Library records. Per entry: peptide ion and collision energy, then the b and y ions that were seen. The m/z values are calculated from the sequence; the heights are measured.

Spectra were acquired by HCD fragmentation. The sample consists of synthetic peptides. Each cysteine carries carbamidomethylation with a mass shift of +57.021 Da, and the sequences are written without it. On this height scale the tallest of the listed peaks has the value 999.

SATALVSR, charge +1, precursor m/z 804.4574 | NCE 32
175.1190 -- 749 (y1)
260.1241 -- 230 (b3)
262.1510 -- 220 (y2)
331.1612 -- 799 (b4)
444.2453 -- 999 (b5)
543.3137 -- 200 (b6)
545.3406 -- 160 (y5)
630.3457 -- 140 (b7)

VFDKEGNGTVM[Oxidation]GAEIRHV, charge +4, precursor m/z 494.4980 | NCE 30
118.0863 -- 120 (y1)
247.1441 -- 217 (b2)
255.1452 -- 84 (y2)
262.6688 -- 84 (y4++)
362.7086 -- 84 (y6++)
391.2194 -- 193 (y7++)
411.2463 -- 205 (y3)
464.7371 -- 795 (y8++)
474.7247 -- 84 (b9++)
514.2713 -- 361 (y9++)
524.3303 -- 313 (y4)
538.6070 -- 241 (y15+++)
564.7952 -- 84 (y10++)
576.9493 -- 770 (y16+++)
593.3058 -- 277 (y11++)
619.9686 -- 349 (b17+++)
625.9721 -- 999 (y17+++)
653.3729 -- 457 (y5)
676.3301 -- 36 (b6)
678.8381 -- 241 (y13++)
724.4100 -- 193 (y6)
743.3594 -- 313 (y14++)
781.4315 -- 975 (y7)
790.3730 -- 36 (b7)
807.4069 -- 108 (y15++)
864.9203 -- 60 (y16++)
928.4669 -- 385 (y8)
948.4421 -- 144 (b9)
1027.5353 -- 60 (y9)

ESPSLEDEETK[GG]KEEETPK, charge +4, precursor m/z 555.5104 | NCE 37
147.1128 -- 340 (y1)
217.0819 -- 240 (b2)
244.1656 -- 999 (y2)
345.2133 -- 190 (y3)
474.2558 -- 110 (y4)
551.7906 -- 100 (y8++)
602.3144 -- 390 (y9++)
603.2985 -- 180 (y5)
666.8357 -- 170 (y10++)
668.3199 -- 80 (y16+++)
731.3570 -- 180 (y11++)
732.3410 -- 320 (y6)
788.8705 -- 250 (y12++)
853.3918 -- 270 (y13++)
860.4360 -- 390 (y7)
909.9338 -- 60 (y14++)
953.4498 -- 180 (y15++)
1102.5739 -- 60 (y8)
1203.6216 -- 60 (y9)

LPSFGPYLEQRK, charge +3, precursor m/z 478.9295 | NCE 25
211.1441 -- 100 (b2)
431.2725 -- 60 (y3)
467.2613 -- 80 (y7++)
495.7720 -- 220 (y8++)
560.3151 -- 100 (y4)
569.3062 -- 200 (y9++)
612.8222 -- 879 (y10++)
661.3486 -- 999 (y11++)
673.3992 -- 40 (y5)
762.3821 -- 40 (b7)
933.5153 -- 20 (y7)
990.5367 -- 40 (y8)

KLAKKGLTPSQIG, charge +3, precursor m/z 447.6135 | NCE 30
189.1234 -- 210 (y2)
242.1863 -- 40 (b2)
313.2234 -- 40 (b3)
420.7869 -- 80 (b8++)
441.3184 -- 20 (b4)
469.3133 -- 40 (b9++)
512.8293 -- 300 (b10++)
576.8586 -- 999 (b11++)
633.4006 -- 10 (b12++)
739.5189 -- 20 (b7)
840.5665 -- 80 (b8)